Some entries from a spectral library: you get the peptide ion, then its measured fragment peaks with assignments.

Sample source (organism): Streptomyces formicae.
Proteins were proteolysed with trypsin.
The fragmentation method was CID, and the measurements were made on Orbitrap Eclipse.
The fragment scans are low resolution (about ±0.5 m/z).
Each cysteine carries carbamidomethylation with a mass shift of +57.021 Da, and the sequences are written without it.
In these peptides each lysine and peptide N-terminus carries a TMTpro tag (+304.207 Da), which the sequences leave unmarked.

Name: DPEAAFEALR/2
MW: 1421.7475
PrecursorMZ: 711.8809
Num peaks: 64
359.19 59 y(3)
401.18 24
419.13 26
420.24 508 b(1)
434.31 74
451.20 48
458.18 40
468.26 28
508.14 26
532.68 27
578.34 23
581.36 73
599.30 23
646.26 67 b(3)
659.07 73
659.52 34
662.18 23
662.92 38
663.33 22
671.63 23
676.62 35
677.05 40
685.39 41
685.82 37
690.50 27
690.98 75
693.76 35
694.22 32
694.53 32
696.33 22
699.61 24
700.01 27
700.56 26
702.85 101 precursor-H2O^2
703.44 36
736.35 25
756.82 25
777.41 88 y(7)
778.50 24 y(7) M+1
788.40 38 b(5)
792.32 24
829.66 24
935.43 29 b(6)
965.47 31
979.91 23
988.35 31
988.91 50
989.42 42
1003.49 999 y(9)
1004.48 194 y(9) M+1
1064.46 81 b(7)
1118.49 28
1135.53 37 b(8)
1193.58 30
1248.61 67 b(9)
1261.56 28
1262.57 114
1263.56 48
1264.59 36
1265.58 100
1266.17 22
1266.61 118
1267.62 199
1268.60 83
Match confidence: 99%